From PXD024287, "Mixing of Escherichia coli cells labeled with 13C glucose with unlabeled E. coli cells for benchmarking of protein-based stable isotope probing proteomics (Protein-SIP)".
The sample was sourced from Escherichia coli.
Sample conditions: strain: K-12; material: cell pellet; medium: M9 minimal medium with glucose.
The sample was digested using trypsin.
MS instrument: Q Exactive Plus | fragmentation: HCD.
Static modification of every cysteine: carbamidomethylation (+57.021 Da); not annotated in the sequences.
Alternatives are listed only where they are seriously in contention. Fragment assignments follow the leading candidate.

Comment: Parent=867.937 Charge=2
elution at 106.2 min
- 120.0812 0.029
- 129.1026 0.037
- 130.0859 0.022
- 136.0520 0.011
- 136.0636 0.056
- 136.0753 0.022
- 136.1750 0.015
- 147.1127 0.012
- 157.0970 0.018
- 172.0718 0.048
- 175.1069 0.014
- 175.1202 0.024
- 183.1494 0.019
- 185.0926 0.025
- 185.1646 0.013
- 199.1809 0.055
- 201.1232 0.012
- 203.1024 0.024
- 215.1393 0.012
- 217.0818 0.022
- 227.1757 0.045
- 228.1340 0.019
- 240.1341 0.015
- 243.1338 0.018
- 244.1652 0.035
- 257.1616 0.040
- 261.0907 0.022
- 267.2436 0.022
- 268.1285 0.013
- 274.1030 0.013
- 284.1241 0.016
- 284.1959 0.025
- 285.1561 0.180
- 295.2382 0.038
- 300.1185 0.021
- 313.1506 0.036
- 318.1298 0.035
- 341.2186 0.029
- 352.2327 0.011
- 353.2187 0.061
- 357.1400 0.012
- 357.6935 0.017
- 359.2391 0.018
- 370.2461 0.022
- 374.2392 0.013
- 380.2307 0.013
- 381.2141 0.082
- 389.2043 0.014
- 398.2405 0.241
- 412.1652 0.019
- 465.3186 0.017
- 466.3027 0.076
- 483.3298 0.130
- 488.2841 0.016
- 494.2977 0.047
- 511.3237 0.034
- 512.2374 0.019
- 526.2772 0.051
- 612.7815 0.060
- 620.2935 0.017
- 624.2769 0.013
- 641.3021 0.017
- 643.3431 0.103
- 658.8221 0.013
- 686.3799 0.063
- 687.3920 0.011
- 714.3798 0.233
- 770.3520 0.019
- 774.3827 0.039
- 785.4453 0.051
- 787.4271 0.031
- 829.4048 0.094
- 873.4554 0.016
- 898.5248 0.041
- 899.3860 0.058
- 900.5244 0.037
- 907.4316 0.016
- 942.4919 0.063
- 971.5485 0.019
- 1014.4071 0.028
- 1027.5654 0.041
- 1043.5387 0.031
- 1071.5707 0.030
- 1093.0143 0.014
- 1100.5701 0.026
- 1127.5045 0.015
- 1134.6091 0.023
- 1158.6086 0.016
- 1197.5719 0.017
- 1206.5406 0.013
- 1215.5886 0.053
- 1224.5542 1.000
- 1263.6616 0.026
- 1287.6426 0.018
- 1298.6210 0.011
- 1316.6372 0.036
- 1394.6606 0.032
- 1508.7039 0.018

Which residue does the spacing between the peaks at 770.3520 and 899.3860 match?
The difference is 129.0340, which corresponds to glutamate (E), residue mass 129.0426.

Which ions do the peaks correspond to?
{"y1 +R": 175.1202, "y4 +FFG": 526.2772, "y5 +D": 641.3021, "y6 +E": 770.3520, "y7 +E": 899.3860, "y9 +ID": 1127.5045, "y10 +P": 1224.5542, "y10^2": 612.7815, "y12 +GI": 1394.6606, "y13 +N": 1508.7039, "b2 +LL": 227.1757, "b3 +N": 341.2186, "b4 +G": 398.2405, "b5 +I": 511.3237, "y5-NH3": 624.2769, "y10-H2O": 1206.5406, "b4-H2O": 380.2307, "b4-NH3": 381.2141, "b5-NH3": 494.2977, "a2": 199.1809, "a4": 370.2461, "a5": 483.3298, "internal NG": 172.0718, "internal LN": 228.1340, "internal LNG": 285.1561, "imm(F)": 120.0812}

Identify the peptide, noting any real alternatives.
LLNGIPIDEEDFFGR [0.99]

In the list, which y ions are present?
y1, y4, y5, y6, y7, y9, y10, y12 and y13.

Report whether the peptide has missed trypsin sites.
The peptide contains none.

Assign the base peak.
The ion observed at m/z 1224.5542 is y10. It represents the last 10 residues (PIDEEDFFGR), charge 1+.

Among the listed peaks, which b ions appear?
b2, b3, b4 and b5.